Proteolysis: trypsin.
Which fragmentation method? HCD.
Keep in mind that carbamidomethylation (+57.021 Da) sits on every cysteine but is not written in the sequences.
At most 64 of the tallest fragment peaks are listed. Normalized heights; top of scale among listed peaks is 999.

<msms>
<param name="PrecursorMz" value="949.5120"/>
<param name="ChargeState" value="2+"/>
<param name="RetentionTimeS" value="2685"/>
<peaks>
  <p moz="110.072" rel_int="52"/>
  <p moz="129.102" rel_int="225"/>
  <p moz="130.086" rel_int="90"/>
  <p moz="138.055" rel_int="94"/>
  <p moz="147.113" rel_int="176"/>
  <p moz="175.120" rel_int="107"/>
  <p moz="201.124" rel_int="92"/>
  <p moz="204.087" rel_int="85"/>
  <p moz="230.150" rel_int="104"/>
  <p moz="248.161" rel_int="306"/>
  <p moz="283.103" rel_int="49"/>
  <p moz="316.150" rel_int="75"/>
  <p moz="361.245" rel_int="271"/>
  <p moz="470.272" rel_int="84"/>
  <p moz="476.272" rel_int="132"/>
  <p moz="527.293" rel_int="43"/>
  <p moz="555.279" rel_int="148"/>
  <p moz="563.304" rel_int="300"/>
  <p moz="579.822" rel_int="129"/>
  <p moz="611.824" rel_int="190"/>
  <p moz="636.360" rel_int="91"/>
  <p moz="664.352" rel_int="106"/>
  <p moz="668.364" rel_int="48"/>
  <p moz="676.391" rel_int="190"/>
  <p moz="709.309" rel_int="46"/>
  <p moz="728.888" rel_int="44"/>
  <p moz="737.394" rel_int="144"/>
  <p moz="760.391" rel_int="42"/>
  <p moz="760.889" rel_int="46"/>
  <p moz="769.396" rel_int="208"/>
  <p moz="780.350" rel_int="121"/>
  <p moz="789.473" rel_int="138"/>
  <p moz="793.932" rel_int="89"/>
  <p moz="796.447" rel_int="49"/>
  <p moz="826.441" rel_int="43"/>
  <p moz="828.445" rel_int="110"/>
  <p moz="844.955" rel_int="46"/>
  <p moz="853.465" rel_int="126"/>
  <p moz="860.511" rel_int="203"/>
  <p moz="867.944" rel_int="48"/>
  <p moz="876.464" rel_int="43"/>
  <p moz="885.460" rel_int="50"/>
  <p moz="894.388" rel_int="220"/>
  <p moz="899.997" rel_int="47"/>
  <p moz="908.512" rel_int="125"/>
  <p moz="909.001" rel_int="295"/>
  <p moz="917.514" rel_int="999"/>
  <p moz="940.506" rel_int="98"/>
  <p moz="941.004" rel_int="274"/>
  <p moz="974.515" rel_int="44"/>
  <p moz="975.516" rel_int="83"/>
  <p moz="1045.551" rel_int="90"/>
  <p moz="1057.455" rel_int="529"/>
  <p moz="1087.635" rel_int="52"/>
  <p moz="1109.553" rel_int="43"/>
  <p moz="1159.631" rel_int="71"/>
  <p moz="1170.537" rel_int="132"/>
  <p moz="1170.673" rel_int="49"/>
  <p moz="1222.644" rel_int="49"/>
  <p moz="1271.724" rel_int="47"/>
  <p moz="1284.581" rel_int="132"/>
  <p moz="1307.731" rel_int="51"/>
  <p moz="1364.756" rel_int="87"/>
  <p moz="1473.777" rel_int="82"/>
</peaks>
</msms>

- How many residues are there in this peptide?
  Number of residues: 18.

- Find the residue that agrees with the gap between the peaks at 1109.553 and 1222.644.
  The step is 113.091; leucine or isoleucine (L/I) has residue mass 113.084 and matches it.

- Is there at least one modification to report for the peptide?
  Yes: oxidation on M8.

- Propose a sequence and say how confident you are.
  KNGGLGHM[Oxidation]NIALLSDLTK (99%)

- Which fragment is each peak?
  110.072 -> imm. H; 129.102 -> y1-H2O; 130.086 -> y1-NH3; 147.113 -> y1; 201.124 -> int LS; 230.150 -> y2-H2O; 248.161 -> y2; 316.150 -> int LSD; 361.245 -> y3; 470.272 -> b5; 476.272 -> y4; 527.293 -> b6; 555.279 -> b11^2+; 563.304 -> y5; 611.824 -> b12^2+; 636.360 -> a7; 664.352 -> b7; 668.364 -> b13^2+; 676.391 -> y6; 760.391 -> b15-H2O^2+; 760.889 -> b15-NH3^2+; 769.396 -> b15^2+; 789.473 -> y7; 796.447 -> y16-CH4SO^2+; 828.445 -> y16^2+; 853.465 -> y17-CH4SO^2+; 860.511 -> y8; 867.944 -> b17-NH3^2+; 876.464 -> b17^2+; 885.460 -> y17^2+; 917.514 -> parent-CH4SO^2+; 940.506 -> parent-H2O^2+; 941.004 -> parent-NH3^2+; 974.515 -> b10-CH4SO; 1045.551 -> b11-CH4SO; 1087.635 -> y10; 1109.553 -> b11; 1170.673 -> y11-CH4SO; 1222.644 -> b12; 1271.724 -> b13-CH4SO; 1307.731 -> y12-CH4SO; 1364.756 -> y13-CH4SO; 1473.777 -> b15-CH4SO